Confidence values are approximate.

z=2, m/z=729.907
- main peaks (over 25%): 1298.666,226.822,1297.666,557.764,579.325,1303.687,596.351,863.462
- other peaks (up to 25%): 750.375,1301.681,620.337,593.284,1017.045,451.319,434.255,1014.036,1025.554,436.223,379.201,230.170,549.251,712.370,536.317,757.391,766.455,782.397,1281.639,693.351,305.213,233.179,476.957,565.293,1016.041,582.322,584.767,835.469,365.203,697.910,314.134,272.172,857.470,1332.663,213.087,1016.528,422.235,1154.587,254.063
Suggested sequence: [TMTpro]-EMQGLPPVQR (very strong)
Modified residues: a TMTpro tag on the N-terminus | Matched intensity: 22% | Backbone bonds with an ion: 5 of 9 | From protein: protein-glutamate O-methyltransferase (cheR, Q6MHS2) | Location: 177-186 | Protein's organism: Bdellovibrio bacteriovorus | Precursor neutral mass: 1457.799 Da | Order taken from the database: P6-R10
Peak assignments: intact tag 305.213 | b1+ 434.255 | b2+ 565.293 | y5-NH3+ 579.325 | y5+ 596.351 | b3+ 693.351 | b4+ 750.375 | y7+ 766.455 | a5+ 835.469 | b5+ 863.462 | y9+ 1025.554

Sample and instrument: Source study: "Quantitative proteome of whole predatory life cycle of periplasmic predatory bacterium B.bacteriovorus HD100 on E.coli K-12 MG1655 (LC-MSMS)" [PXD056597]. Sample organism: Bdellovibrio bacteriovorus HD100. The sample: strain: HD100 and K-12 MG1655; material: cell pellet; genotype: wild type; medium: Ca/HEPES buffer. Digestion: trypsin. MS/MS acquired on Orbitrap Fusion Lumos.